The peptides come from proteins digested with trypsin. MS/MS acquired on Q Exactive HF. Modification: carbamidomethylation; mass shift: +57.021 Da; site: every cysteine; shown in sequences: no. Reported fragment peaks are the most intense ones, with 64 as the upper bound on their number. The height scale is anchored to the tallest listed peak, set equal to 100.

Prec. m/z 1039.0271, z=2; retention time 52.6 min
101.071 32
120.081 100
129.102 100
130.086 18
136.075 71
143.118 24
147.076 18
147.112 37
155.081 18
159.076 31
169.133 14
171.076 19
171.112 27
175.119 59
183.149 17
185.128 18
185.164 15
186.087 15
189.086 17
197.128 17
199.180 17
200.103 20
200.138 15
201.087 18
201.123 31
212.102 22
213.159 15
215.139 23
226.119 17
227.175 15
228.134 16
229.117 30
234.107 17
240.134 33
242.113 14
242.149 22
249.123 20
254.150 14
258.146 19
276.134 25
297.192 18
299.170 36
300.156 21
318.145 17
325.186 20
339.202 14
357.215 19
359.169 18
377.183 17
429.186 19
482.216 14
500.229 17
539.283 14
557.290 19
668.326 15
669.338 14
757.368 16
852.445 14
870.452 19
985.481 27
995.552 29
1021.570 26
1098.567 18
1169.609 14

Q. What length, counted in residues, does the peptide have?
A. It has 20 residues.

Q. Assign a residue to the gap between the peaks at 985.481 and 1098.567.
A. Observed difference: 113.086. Matching residue: leucine or isoleucine (L/I). Residue mass: 113.084.

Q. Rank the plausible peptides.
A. EKVEAEALDIAQGIQFTSAG [99%]

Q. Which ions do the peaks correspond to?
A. immonium Q at 101.071; immonium F at 120.081; y2+ at 147.076; y3+ at 234.107; b2-H2O+ at 240.134; b2+ at 258.146; int. QGI at 299.170; int. VEA at 300.156; b3-H2O+ at 339.202; b3+ at 357.215; int. QFT-H2O at 359.169; int. QFT at 377.183; y5+ at 482.216; b5-H2O+ at 539.283; b5+ at 557.290; b6-H2O+ at 668.326; b13-NH3++ at 669.338; b7+ at 757.368; b8-H2O+ at 852.445; b8+ at 870.452; b9+ at 985.481; b10+ at 1098.567; b11+ at 1169.609

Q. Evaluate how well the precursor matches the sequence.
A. We calculate m/z 1039.0260, so the error is +1.0 ppm.

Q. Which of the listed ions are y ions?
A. y2, y3 and y5.